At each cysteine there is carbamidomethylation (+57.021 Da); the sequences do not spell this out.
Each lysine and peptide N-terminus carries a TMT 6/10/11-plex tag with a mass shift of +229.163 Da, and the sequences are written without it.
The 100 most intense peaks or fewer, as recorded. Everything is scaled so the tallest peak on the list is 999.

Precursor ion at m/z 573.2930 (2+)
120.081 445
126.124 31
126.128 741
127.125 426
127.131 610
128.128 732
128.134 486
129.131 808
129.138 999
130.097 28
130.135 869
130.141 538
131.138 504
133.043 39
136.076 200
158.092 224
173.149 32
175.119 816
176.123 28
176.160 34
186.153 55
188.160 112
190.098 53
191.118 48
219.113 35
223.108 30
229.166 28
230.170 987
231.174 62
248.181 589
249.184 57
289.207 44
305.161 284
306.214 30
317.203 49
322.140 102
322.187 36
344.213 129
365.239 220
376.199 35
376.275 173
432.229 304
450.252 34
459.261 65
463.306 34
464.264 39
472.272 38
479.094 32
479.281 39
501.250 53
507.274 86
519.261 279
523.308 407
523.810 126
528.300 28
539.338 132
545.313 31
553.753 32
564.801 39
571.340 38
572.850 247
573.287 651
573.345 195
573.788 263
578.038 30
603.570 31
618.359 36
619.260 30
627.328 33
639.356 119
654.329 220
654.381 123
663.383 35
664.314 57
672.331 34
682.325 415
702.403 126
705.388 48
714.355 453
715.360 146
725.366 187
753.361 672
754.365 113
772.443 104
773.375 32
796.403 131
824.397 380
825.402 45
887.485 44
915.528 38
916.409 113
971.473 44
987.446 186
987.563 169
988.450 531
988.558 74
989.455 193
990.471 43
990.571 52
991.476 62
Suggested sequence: SDSYAAFR 0.99
Molecular formula: C48[13C]4H77N12[15N]O16 | Calculated monoisotopic mass: 1144.5716 Da | Share of listed intensity explained: 68% | Bond coverage: 7 of 7 | Measured neutral mass: 1144.571 Da | Order not fixed by the main ion series: none
Peak labels:
imm. F: 120.081
tag reporter: 126.124
tag reporter: 126.128
tag reporter: 127.125
tag reporter: 127.131
tag reporter: 128.128
tag reporter: 128.134
tag reporter: 129.131
tag reporter: 129.138
tag reporter: 130.135
tag reporter: 130.141
tag reporter: 131.138
imm. Y: 136.076
y1-17: 158.092
y1: 175.119
y1 iso1: 176.123
int(AF-28): 191.118
int(AF): 219.113
whole tag: 230.170
whole tag iso1: 231.174
a1: 289.207
y2-17: 305.161
b1: 317.203
int(SYA): 322.140
y2: 322.187
y3-17: 376.199
b2: 432.229
y4: 464.264
b3-18: 501.250
b3: 519.261
y5: 627.328
a4: 654.329
b4-18: 664.314
b4: 682.325
y6: 714.355
y6 iso1: 715.360
a5: 725.366
b5: 753.361
b5 iso1: 754.365
a6: 796.403
b6: 824.397
b6 iso1: 825.402
b7: 971.473

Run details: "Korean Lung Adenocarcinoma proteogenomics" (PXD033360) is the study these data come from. The sample is from Homo sapiens. Sample details: material: lung tissue; clinical group: never-smoker lung adenocarcinoma without EGFR or ALK alteration; extract: tryptic peptides, high-pH reversed-phase fraction, global proteome; fraction: 6. The protease used was trypsin. Instrument: Q Exactive; fragmentation: HCD.